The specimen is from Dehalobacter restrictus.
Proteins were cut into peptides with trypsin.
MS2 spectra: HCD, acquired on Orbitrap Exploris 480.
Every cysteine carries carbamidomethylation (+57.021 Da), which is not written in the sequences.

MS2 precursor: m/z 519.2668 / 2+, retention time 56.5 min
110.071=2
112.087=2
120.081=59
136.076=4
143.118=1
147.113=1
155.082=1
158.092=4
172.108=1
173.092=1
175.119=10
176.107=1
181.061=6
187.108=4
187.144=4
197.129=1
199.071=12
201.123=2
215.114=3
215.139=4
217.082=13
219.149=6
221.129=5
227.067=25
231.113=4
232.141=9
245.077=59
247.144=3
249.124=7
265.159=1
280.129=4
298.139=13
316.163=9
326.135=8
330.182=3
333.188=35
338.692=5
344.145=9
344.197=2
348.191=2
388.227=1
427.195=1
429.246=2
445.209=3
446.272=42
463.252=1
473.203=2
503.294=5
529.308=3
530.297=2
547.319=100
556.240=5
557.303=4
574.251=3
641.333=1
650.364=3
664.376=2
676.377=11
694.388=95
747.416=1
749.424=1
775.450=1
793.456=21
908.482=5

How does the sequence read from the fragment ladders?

Charge 2+ and m/z 519.2668 put the neutral mass of the precursor at 1036.519 Da.

y series, C-terminal end first, starting from the mass of water plus a proton (19.018):
y1 175.119: +156.101 = R
y2 232.141: +57.022 = G
y3 333.188: +101.047 = T
y4 446.272: +113.084 = L/I
y5 547.319: +101.047 = T
y6 694.388: +147.069 = F
y7 793.456: +99.068 = V
y8 908.482: +115.026 = D
What is left from the last y ion to MH+: 129.04 = E

b fragments, read from the N-terminus, starting with one proton (1.007):
b2 245.077: +244.070 = a gap consistent with D + E, or M(+15.99) + P
b3 344.145: +99.068 = V

The spectrum matches EDVFTITGR, whose calculated mass is 1036.519 Da. Note that the steps do not separate L from I.

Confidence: 99%
Explained peaks: 175.119 y1, 232.141 y2, 333.188 y3, 446.272 y4, 547.319 y5, 694.388 y6, 793.456 y7, 908.482 y8, 245.077 b2, 344.145 b3, 158.092 y1-NH3, 215.114 y2-NH3, 316.163 y3-NH3, 429.246 y4-NH3, 529.308 y5-H2O, 530.297 y5-NH3, 265.159 y5-H2O++, 676.377 y6-H2O, 338.692 y6-H2O++, 775.450 y7-H2O, 388.227 y7-H2O++, 227.067 b2-H2O, 326.135 b3-H2O, 473.203 b4-H2O, 574.251 b5-H2O, 217.082 a2, 187.144 TI-CO internal, 197.129 TI-H2O internal, 215.139 TI internal, 219.149 VF-CO internal, 221.129 FT-CO internal, 231.113 FT-H2O internal, 247.144 VF internal, 249.124 FT internal, 330.182 VFT-H2O internal, 348.191 VFT internal, 463.252 FTIT internal, 112.087 R-NH3 immonium, 120.081 F immonium